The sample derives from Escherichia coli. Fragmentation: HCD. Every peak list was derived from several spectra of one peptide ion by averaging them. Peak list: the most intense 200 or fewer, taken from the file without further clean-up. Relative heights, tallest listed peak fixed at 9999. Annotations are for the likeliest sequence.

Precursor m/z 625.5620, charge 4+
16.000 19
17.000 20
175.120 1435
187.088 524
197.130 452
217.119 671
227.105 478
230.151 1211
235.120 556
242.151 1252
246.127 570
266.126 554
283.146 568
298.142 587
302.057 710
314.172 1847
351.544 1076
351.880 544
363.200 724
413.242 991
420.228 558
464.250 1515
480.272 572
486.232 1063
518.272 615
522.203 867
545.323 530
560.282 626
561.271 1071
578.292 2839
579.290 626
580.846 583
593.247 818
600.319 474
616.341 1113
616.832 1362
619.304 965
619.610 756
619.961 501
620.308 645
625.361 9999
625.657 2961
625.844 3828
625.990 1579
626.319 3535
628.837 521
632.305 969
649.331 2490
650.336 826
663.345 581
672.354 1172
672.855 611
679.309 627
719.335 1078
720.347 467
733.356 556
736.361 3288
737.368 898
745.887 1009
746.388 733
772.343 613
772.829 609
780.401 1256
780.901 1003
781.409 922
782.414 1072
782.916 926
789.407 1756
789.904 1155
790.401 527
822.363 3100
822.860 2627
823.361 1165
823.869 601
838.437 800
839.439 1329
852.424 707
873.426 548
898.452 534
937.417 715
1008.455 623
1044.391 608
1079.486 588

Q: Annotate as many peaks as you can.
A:
y1 +R 175.120
y3 +ST 363.200
y4 +T 464.250
y5 +N 578.292
y6 +A 649.331
y7 +S 736.361
b8++ 480.272
b11++ +PEA 628.837
b12++ +S 672.354
b13++ +F 745.887
b14++ +S 789.407
y5-H2O 560.282
y5-NH3 561.271
y6-NH3 632.305
y7-NH3 719.335
b12-H2O++ 663.345
b14-H2O++ 780.401
internal PE 227.105
internal PEA 298.142
y5 M+1 579.290
y6 M+1 650.336
b12++ M+1 672.855
y7-NH3 M+1 720.347
y7 M+1 737.368
b13++ M+1 746.388
b14-H2O++ M+1 780.901
b14-H2O++ M+2 781.409
b14++ M+1 789.904
b14++ M+2 790.401

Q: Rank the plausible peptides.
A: KKQAYKPDPEASFSWSANTSTR
How sure: firm, 99%

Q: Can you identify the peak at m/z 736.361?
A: The signal at m/z 736.361 is annotated y7: the last 7 residues (SANTSTR), charge 1+.

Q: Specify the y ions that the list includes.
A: y1, y3, y4, y5, y6 and y7.

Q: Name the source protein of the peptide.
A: Uncharacterized protein YjbD (yjbD, P32685), residues 66 to 87.